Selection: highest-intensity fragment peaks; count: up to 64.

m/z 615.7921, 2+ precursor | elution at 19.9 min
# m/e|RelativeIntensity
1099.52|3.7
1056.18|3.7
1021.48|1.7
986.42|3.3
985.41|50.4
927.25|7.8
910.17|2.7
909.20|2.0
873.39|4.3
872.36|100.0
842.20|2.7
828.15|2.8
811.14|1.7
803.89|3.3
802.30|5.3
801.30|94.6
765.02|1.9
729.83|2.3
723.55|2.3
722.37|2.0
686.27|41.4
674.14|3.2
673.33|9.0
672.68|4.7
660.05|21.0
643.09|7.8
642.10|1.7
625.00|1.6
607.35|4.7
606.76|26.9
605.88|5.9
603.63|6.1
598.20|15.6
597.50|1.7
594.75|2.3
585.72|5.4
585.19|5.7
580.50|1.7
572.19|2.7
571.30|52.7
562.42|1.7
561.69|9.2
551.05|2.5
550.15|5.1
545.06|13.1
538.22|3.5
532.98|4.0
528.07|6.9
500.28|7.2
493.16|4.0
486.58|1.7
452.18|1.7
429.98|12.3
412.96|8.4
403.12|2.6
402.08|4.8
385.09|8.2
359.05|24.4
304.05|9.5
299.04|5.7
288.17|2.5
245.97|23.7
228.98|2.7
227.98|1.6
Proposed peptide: MNLADDPAVER
Chance of being right: 0.99
Mods: none; Calculated monoisotopic mass: 1229.5710 Da; Precursor error: -1.1 ppm; Backbone bonds with an ion: 8 of 10; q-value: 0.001; From protein: A-type ATP synthase subunit B (atpB, Q9HNE4); Protein positions: 217-227; Taxon: Halobacterium salinarum; Measured neutral mass: 1229.570 Da; Cleavage: one end was not made by the enzyme
Explained peaks:
| m/z | ion |
|---|---|
| 227.98 | b2-H2O |
| 228.98 | b2-NH3 |
| 245.97 | b2 |
| 304.05 | y2 |
| 359.05 | b3 |
| 385.09 | y3-H2O |
| 402.08 | a4 |
| 403.12 | y3 |
| 412.96 | b4-NH3 |
| 429.98 | b4 |
| 493.16 | y9^2 |
| 528.07 | b5-NH3 |
| 545.06 | b5 |
| 550.15 | y10^2 |
| 571.30 | y5 |
| 572.19 | y5 13C |
| 606.76 | prec-H2O^2 |
| 642.10 | b6-H2O |
| 643.09 | b6-NH3 |
| 660.05 | b6 |
| 686.27 | y6 |
| 801.30 | y7 |
| 802.30 | y7 13C |
| 828.15 | b8 |
| 872.36 | y8 |
| 873.39 | y8 13C |
| 927.25 | b9 |
| 985.41 | y9 |
| 986.42 | y9 13C |
| 1099.52 | y10 |

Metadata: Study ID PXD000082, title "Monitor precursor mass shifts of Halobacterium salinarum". Species listed for the study: Halobacterium salinarum and Homo sapiens. The peptides come from proteins digested with trypsin. Spectra were recorded on LTQ Orbitrap using CID fragmentation. Fragment m/z values are accurate only to about 0.5.